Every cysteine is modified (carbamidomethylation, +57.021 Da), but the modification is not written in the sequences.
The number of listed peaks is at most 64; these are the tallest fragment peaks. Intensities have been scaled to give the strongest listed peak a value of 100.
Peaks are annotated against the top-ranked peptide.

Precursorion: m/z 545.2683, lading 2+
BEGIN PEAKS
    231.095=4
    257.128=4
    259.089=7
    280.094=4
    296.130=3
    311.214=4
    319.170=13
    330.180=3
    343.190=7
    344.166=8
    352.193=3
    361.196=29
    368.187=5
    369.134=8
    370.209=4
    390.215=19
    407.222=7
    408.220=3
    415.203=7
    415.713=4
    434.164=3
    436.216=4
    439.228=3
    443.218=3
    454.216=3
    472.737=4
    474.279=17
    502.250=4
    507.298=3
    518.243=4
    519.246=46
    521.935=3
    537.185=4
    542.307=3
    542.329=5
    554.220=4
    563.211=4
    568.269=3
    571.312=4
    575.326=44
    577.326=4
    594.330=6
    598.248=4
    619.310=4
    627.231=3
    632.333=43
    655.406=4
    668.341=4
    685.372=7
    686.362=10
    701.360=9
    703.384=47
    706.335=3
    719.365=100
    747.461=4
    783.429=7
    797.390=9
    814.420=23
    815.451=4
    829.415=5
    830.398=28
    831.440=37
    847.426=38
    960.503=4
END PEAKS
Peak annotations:
361.196	y2 +WR
474.279	y3 +I
575.326	y4 +T
703.384	y5 +Q
352.193	y5^2
831.440	y6 +Q
259.089	b2 +EE
344.166	y2-NH3
685.372	y5-H2O
686.362	y5-NH3
343.190	y5-H2O^2
814.420	y6-NH3
407.222	y6-H2O^2
369.134	b3-H2O
598.248	b5-H2O
231.095	a2
Likeliest peptide: EEQQTIWR 0.99
Modifications: none | Formula: C47H72N14O16 | Mass error: -2.8 ppm | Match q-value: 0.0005 | Source protein: Macrophage mannose receptor 1 (MRC1, P22897) | Position in protein: 694-701 | Organism: Homo sapiens | Observed mass: 1088.522 Da | Stretches of unproven order: W7-R8
Probable co-eluting peptide: AGLQSLEASGR [z=2] - y3 319.170, y5 519.246, y6 632.333, y7 719.365, y8 847.426, y9 960.503

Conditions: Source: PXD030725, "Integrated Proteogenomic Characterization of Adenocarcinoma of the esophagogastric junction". organism=Homo sapiens. Sample details: material: esophagogastric junction tissue. Proteins were cut into peptides with trypsin. The instrument used was autoflex.